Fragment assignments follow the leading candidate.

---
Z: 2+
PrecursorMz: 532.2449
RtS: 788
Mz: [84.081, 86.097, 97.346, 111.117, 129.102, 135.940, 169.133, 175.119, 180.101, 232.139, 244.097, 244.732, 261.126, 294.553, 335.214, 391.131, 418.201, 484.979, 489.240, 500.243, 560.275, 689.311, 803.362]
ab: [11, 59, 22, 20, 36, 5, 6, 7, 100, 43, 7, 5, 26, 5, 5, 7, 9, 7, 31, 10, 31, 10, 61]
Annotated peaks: 175.12 y1 +R | 232.14 y2 +G | 418.20 y4 +AD | 489.24 y5 +A | 560.28 y6 +A | 689.31 y7 +E | 803.36 y8 +N | 261.13 b2 +LM(ox) | 500.24 p-64^2 | 86.10 L/I immonium
Rank 1: LM(ox)NEAAADGR
Confidence in the match: 0.99
Close rivals: none
Modified residues: oxidation on M2; Calculated mass: 1062.4764 Da; Precursor error: -1.1 ppm; Explained intensity: 55%; Cleavages seen: 7 of 9; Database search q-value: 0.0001; Neutral mass: 1062.475 Da; Order not shown by the fragments: L1-M2, A7-D8

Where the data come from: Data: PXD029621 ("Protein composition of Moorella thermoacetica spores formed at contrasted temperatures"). Sample species: Moorella thermoacetica ATCC 39073. The study asks how sporulation temperature affects the structure and protein composition of Moorella thermoacetica spores. Spores were produced at the optimal (55 °C) or low-limit (45 °C) temperature, and total spore protein extracts were compared by label-free shotgun proteomics on three biological replicates per temperature. The protein sample was treated with trypsin for digestion. Tandem mass spectra were obtained on Exactive Plus by means of HCD fragmentation.